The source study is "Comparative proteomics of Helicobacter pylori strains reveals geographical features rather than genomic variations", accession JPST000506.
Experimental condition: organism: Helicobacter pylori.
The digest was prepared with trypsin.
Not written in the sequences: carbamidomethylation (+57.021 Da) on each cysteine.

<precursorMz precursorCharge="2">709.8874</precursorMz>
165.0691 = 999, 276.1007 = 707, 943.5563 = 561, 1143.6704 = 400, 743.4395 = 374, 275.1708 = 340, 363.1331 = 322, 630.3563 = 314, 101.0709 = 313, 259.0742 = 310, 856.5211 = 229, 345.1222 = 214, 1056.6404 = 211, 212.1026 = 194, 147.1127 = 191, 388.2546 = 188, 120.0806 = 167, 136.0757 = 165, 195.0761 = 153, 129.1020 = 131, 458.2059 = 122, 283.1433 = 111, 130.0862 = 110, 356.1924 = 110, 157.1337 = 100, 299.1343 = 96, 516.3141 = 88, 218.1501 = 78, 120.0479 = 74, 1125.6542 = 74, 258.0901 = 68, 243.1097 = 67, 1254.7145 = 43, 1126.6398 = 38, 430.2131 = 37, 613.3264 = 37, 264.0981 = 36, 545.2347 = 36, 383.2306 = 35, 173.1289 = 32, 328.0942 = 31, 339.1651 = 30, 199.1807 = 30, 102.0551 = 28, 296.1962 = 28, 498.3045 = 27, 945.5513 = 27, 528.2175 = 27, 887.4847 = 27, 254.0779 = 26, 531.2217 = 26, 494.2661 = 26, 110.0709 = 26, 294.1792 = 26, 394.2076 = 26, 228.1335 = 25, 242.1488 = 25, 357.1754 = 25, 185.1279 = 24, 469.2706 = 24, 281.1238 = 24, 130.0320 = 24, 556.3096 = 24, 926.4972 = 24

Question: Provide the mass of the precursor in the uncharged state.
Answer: Subtract 1.00728 from the m/z and multiply the result by 2: 1417.760 Da.

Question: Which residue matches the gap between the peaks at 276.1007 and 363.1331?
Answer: The difference is 87.0324, which corresponds to serine (S), residue mass 87.0320.

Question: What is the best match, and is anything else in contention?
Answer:
1. M(+15.99)QSLSLLNQLGAK (confidence 99%)

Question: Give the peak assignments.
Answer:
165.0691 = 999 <?>, 276.1007 = 707 <b2>, 943.5563 = 561 <y9>, 1143.6704 = 400 <y11>, 743.4395 = 374 <y7>, 275.1708 = 340 <y3>, 363.1331 = 322 <b3>, 630.3563 = 314 <y6>, 101.0709 = 313 <imm Q>, 259.0742 = 310 <b2-NH3>, 856.5211 = 229 <y8>, 345.1222 = 214 <b3-H2O>, 1056.6404 = 211 <y10>, 212.1026 = 194 <b2-CH4SO>, 147.1127 = 191 <y1>, 388.2546 = 188 <y4>, 120.0806 = 167 <?>, 136.0757 = 165 <?>, 195.0761 = 153 <?>, 129.1020 = 131 <y1-H2O>, 458.2059 = 122 <b4-H2O>, 283.1433 = 111 <?>, 130.0862 = 110 <y1-NH3>, 356.1924 = 110 <internal LNQ>, 157.1337 = 100 <?>, 299.1343 = 96 <b3-CH4SO>, 516.3141 = 88 <y5>, 218.1501 = 78 <y2>, 120.0479 = 74 <a1>, 1125.6542 = 74 <y11-H2O>, 258.0901 = 68 <b2-H2O>, 243.1097 = 67 <internal NQ>, 1254.7145 = 43 <y12-NH3>, 1126.6398 = 38 <y11-NH3>, 430.2131 = 37 <?>, 613.3264 = 37 <y6-NH3>, 264.0981 = 36 <?>, 545.2347 = 36 <b5-H2O>, 383.2306 = 35 <?>, 173.1289 = 32 <?>, 328.0942 = 31 <?>, 339.1651 = 30 <?>, 199.1807 = 30 <?>, 102.0551 = 28 <?>, 296.1962 = 28 <?>, 498.3045 = 27 <?>, 945.5513 = 27 <?>, 528.2175 = 27 <?>, 887.4847 = 27 <?>, 254.0779 = 26 <?>, 531.2217 = 26 <?>, 494.2661 = 26 <?>, 110.0709 = 26 <?>, 294.1792 = 26 <?>, 394.2076 = 26 <?>, 228.1335 = 25 <internal LN>, 242.1488 = 25 <internal QL>, 357.1754 = 25 <?>, 185.1279 = 24 <?>, 469.2706 = 24 <?>, 281.1238 = 24 <?>, 130.0320 = 24 <?>, 556.3096 = 24 <?>, 926.4972 = 24 <?>

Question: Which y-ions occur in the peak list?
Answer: y1, y2, y3, y4, y5, y6, y7, y8, y9, y10 and y11.